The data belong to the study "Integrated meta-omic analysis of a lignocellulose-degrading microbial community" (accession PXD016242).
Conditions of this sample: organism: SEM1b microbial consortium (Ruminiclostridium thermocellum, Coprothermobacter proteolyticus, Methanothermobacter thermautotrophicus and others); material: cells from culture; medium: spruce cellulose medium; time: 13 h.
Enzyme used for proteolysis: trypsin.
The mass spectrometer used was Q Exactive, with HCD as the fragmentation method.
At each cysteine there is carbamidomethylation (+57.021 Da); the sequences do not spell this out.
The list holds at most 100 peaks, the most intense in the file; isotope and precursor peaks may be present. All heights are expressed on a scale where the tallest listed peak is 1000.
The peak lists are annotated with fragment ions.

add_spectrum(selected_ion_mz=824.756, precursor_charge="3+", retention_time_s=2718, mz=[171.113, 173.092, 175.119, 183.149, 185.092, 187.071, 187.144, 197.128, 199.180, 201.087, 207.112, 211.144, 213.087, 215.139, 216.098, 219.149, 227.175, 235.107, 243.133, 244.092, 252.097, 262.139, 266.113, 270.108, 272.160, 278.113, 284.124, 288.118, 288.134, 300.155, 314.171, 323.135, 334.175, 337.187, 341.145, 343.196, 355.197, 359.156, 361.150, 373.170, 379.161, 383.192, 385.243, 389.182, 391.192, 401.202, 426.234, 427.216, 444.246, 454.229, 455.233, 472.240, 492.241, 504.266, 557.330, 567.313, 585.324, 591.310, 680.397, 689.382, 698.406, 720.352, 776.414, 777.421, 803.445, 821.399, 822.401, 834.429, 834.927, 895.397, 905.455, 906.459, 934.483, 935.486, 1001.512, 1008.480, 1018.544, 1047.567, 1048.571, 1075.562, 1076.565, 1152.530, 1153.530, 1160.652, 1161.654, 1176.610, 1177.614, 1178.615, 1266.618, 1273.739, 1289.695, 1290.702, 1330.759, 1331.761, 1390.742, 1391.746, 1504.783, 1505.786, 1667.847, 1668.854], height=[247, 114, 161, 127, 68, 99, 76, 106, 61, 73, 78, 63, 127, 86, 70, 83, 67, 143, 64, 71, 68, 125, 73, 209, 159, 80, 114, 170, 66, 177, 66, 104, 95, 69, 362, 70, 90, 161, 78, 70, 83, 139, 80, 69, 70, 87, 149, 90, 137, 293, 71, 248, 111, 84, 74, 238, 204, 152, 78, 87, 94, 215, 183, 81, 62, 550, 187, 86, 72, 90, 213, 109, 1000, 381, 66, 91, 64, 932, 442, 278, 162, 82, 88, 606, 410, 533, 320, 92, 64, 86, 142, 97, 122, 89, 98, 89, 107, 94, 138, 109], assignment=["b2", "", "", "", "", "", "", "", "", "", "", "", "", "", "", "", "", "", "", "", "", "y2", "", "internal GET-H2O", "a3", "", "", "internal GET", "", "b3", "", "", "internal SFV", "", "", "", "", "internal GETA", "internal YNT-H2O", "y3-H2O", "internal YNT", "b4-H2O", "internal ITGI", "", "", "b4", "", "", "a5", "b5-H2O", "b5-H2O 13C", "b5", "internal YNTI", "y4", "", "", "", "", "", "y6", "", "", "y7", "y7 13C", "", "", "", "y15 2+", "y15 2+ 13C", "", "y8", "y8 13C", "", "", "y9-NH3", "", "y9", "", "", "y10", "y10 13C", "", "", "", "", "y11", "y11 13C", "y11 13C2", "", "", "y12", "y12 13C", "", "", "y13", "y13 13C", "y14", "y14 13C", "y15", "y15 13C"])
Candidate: IGETASFVYNTITGIQ[+0.9840]SGKIEDK
Assignment confidence: 99%
Mods: deamidation on Q16
Monoisotopic mass: 2471.2432 Da
Share of listed intensity explained: 39%
Bonds covered: 16 of 22
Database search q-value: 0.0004
Taxon: Acetivibrio thermocellus